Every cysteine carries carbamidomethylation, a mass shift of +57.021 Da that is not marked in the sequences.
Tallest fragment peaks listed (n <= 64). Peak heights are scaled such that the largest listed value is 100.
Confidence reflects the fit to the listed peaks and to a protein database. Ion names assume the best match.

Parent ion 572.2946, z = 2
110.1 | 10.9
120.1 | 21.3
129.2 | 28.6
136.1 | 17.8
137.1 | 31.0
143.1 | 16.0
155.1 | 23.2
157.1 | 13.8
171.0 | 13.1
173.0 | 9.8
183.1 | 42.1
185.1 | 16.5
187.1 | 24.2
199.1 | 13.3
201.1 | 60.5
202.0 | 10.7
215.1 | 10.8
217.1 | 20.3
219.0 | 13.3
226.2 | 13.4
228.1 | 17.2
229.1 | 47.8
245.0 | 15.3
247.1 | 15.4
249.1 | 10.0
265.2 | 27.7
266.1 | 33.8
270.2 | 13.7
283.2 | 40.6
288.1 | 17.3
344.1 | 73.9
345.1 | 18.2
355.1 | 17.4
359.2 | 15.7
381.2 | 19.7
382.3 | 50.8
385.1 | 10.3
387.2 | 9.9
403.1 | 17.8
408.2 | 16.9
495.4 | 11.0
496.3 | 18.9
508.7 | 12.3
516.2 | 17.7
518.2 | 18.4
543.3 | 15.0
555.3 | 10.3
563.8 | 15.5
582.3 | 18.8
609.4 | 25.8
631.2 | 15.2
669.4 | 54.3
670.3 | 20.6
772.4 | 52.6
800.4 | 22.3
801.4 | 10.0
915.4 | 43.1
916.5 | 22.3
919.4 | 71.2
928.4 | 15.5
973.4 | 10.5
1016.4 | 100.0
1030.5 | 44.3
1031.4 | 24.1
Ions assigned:
* 155.1 = y1 +K[Label:13C(6)15N(2)]
* 283.2 = y2 +Q
* 382.3 = y3 +V
* 495.4 = y4 +I
* 582.3 = y5 +S
* 669.4 = y6 +S
* 800.4 = y7 +M
* 915.4 = y8 +D
* 1030.5 = y9 +D
* 229.1 = b2 +LD
* 344.1 = b3 +D
* 137.1 = y1-18
* 265.2 = y2-18
* 266.1 = y2-17
* 631.2 = b6-18
* 201.1 = a2
* 670.3 = y6+i
* 801.4 = y7+i
* 916.5 = y8+i
* 1031.4 = y9+i
ID: LDDMSSIVQK[Label:13C(6)15N(2)] [0.99]
Explained intensity: 43%
Backbone bonds with an ion: 9 of 9
Precursor neutral mass: 1142.575 Da

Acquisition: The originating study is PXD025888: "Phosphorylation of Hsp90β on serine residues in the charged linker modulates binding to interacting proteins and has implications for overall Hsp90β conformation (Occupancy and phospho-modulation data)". Species: Homo sapiens. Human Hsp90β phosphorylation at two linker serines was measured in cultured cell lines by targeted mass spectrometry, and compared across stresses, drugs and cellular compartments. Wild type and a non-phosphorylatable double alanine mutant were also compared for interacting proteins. Measurements were performed with Orbitrap Fusion as the instrument. Expect fragment mass errors of up to 0.5 m/z.